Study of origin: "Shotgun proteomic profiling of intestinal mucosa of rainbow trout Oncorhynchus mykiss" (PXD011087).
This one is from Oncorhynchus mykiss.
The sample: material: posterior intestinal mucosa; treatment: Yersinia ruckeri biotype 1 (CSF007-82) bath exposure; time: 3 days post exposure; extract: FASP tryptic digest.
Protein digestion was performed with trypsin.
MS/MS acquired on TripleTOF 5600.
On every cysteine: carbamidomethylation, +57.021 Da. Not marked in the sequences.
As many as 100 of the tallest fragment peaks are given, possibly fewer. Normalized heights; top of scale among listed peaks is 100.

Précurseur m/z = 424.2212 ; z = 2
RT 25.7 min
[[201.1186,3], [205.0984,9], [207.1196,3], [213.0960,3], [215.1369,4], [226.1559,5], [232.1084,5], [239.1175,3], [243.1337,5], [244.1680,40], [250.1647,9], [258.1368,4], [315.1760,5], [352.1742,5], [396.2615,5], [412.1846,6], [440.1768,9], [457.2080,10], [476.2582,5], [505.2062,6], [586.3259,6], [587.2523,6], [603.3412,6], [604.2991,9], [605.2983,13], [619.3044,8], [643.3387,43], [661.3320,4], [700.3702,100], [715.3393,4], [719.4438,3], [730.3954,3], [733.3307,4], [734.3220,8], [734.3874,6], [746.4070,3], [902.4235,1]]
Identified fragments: 244.1680 y2 +PK | 586.3259 y5 +ENV | 643.3387 y6 +G | 700.3702 y7 +G | 205.0984 b2 +FG | 505.2062 b5 +GEN | 226.1559 y2-18 | 587.2523 b6-17
Suggested sequence: FGGENVPK
Reliability: secure, 99%
Modifications: none; Chemical formula: C38H58N10O12; Monoisotopic mass: 846.4236 Da; Share of listed intensity explained: 59%; Cleavages seen: 5 of 7; Precursor neutral mass: 846.428 Da